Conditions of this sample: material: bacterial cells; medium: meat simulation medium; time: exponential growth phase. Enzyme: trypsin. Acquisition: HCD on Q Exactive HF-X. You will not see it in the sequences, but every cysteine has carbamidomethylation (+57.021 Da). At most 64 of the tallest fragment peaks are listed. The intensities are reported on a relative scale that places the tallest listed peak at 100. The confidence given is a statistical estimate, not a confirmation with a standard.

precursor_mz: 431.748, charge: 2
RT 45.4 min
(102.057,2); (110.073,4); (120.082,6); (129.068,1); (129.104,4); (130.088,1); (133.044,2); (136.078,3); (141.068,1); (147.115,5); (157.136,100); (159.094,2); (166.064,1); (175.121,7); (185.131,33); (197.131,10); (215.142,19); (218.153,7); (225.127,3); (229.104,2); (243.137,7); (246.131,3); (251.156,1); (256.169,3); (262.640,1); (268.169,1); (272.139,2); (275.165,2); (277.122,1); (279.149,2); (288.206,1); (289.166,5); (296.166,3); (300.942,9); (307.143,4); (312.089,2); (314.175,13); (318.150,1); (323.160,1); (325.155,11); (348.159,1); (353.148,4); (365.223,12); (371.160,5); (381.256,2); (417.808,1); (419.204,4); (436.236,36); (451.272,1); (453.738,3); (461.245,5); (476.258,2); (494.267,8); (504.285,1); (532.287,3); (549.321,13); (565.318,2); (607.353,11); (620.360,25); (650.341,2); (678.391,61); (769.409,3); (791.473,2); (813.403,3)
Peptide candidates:
- ELAIFNR [0.95]
PTMs: none
Chemical formula: C39H63N11O11
Monoisotopic mass: 861.4709 Da
Explained intensity: 29%
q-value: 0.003
Organism: Carnobacterium divergens
Observed mass: 861.481 Da
Identified fragments: a1 = 102.057, immonium F = 120.082, y1 = 175.121, a2 = 215.142, b2-H2O = 225.127, b2 = 243.137, y2-NH3 = 272.139, y4²⁺ = 275.165, y2 = 289.166, b3-H2O = 296.166, b3 = 314.175, y3 = 436.236, y4 = 549.321, y5 = 620.360
Probably co-isolated: AIALEFAK, 2+, precursor 431.76. Ions: y1 = 147.115, b2 = 185.131, y2 = 218.153, b3 = 256.169, y3 = 365.223, y4 = 494.267, y5 = 607.353, y6 = 678.391, y7 = 791.473